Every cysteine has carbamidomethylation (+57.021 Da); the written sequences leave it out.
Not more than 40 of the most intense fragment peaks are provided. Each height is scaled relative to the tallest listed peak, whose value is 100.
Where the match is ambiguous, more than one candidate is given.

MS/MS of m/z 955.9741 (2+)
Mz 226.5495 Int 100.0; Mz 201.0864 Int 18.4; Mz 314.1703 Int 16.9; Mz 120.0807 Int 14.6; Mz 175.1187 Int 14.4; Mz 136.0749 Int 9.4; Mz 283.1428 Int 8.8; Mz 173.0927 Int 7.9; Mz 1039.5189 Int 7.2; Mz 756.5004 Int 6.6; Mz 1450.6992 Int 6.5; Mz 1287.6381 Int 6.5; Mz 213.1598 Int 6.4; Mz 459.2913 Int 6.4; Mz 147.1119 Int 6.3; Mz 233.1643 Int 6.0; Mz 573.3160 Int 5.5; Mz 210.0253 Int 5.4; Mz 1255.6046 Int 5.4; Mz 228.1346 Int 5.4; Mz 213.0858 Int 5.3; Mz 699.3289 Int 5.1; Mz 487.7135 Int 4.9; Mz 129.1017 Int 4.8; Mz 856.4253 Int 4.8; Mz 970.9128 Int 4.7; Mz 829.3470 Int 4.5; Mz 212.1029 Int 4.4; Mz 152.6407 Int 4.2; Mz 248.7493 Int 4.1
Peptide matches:
#1 AEIFYDDDADLALIQAK, 90%
Error: +1.4 ppm | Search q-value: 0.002 | Neutral mass: 1909.934 Da | Order not shown by the fragments: A1-E2, D6-D10, L11-L13, I14-A16
Fragment ions: imm F 120.0807; y1-H2O 129.1017; imm Y 136.0749; y1 147.1119; a2 173.0927; b2 201.0864; b3 314.1703; y4 459.2913; y7 756.5004; y12 1287.6381; y13 1450.6992

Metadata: The peptides result from digestion with trypsin. MS instrument: Orbitrap Exploris 480.